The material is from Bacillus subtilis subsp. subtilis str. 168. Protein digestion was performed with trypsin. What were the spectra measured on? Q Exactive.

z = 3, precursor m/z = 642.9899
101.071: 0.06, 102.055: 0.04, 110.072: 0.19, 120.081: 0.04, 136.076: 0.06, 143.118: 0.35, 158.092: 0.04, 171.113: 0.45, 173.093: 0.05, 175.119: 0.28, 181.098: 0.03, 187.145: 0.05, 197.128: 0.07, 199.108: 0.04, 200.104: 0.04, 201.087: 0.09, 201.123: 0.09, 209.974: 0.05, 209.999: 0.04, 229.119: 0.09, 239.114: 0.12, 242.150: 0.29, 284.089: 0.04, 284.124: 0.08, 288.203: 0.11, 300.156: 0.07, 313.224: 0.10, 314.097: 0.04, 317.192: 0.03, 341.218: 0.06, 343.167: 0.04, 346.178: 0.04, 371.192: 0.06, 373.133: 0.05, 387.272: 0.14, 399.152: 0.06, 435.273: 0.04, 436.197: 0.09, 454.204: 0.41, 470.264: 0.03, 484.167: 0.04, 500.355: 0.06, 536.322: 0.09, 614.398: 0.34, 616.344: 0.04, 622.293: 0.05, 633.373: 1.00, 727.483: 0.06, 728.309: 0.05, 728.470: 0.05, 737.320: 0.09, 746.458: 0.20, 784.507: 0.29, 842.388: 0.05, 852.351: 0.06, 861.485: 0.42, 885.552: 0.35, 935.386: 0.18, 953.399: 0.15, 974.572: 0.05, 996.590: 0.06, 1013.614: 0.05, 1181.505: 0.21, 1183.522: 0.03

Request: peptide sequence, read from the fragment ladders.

With m/z 642.9899 and charge 3+, the precursor has a neutral mass of 1925.948 Da.

We read the y series from the C-terminus, starting from water plus a proton (19.018):
y1 175.119: +156.101 = R
y2 288.203: +113.084 = L/I
y3 435.273: +147.070 = F
y4 536.322: +101.049 = T
y5 633.373: +97.051 = P
y6 746.458: +113.085 = L/I
y7 861.485: +115.027 = D
y8 974.572: +113.087 = L/I
MH+ - last y ion: 952.38 = residues not identified by this step

Take a proton (1.007) as the start and read the b series from the N-terminus:
b2 239.114: +238.107 = a gap that fits H + T (order open)
b4 454.204: +215.090 = a gap that fits N + T, or Q + S (order open)
b6 622.293: +168.089 = a gap that fits A + P (order open)
b7 737.320: +115.027 = D
b8 852.351: +115.031 = D
b9 953.399: +101.048 = T
b11 1181.505: +228.106 = a gap that fits D + L/I, or E + V, or M + P (order open)

These singly charged ions give only part of the sequence: (238.107 Da)(215.090 Da)(168.089 Da)DDTLDLPTFLR. Mass does not tell L from I, so L stands for either.

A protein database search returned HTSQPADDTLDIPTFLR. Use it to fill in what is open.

Gap 238.107 -> HT (238.107)
Gap 215.090 -> SQ (215.091)
Gap 168.089 -> PA (168.090)
The peptide's calculated mass is 1925.948 Da.

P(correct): 99%
Fragment matches: [(101.071, "immonium Q"), (110.072, "immonium H"), (120.081, "immonium F"), (158.092, "y_1-NH3"), (171.113, "int. PT-CO"), (175.119, "y_1"), (181.098, "int. PT-H2O"), (199.108, "int. PT"), (201.123, "int. LD-CO"), (229.119, "int. LD"), (239.114, "b_2"), (284.124, "int. PAD"), (288.203, "y_2"), (317.192, "y_5++"), (346.178, "int. PTF"), (399.152, "int. PADD"), (435.273, "y_3"), (436.197, "b_4-H2O"), (454.204, "b_4"), (536.322, "y_4"), (616.344, "y_5-NH3"), (622.293, "b_6"), (633.373, "y_5"), (737.320, "b_7"), (746.458, "y_6"), (852.351, "b_8"), (861.485, "y_7"), (935.386, "b_9-H2O"), (953.399, "b_9"), (974.572, "y_8"), (1181.505, "b_11")]